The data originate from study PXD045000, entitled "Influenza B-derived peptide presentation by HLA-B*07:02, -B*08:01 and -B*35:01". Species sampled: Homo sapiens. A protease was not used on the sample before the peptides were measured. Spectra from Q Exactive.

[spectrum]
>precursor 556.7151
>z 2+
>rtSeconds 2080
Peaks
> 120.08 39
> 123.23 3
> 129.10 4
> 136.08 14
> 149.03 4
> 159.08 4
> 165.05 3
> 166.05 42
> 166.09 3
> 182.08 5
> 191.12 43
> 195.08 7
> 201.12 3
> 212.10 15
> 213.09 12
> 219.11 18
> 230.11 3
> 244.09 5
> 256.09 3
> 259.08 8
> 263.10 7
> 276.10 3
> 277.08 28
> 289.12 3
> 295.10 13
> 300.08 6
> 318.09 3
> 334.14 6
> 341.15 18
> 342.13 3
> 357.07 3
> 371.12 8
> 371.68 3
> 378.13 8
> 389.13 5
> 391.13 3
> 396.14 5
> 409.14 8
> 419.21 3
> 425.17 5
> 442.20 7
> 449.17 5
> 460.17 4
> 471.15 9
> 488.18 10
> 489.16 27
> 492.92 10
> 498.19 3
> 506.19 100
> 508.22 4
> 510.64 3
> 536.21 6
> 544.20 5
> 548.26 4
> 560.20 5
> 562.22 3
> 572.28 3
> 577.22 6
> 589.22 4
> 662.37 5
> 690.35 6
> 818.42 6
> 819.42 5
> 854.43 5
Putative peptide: AFDDSAPNEM(+15.99)
Reliability: 99%
Formula: C45H65N11O20S
Share of listed intensity explained: 63%
Backbone bonds with an ion: 8 of 9
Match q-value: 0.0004
Protein: Kinesin-like protein KIF2A (KIF2A, O00139)
Observed mass: 1111.416 Da
Residues whose order the peaks leave open: A1-F2
Marked peaks:
- 159.08: int SA
- 166.05: y1
- 191.12: a2
- 212.10: int PN
- 219.11: b2
- 244.09: int NE
- 263.10: int FD
- 277.08: y2-H2O
- 295.10: y2
- 300.08: int DDS-H2O
- 318.09: int DDS
- 334.14: b3
- 341.15: int PNE
- 378.13: int FDD
- 389.13: int DDSA
- 391.13: y3-H2O
- 409.14: y3
- 442.20: y4-CH4SO
- 449.17: b4
- 488.18: y4-H2O
- 489.16: y4-NH3
- 506.19: y4
- 560.20: y5-NH3
- 577.22: y5
- 589.22: b6-H2O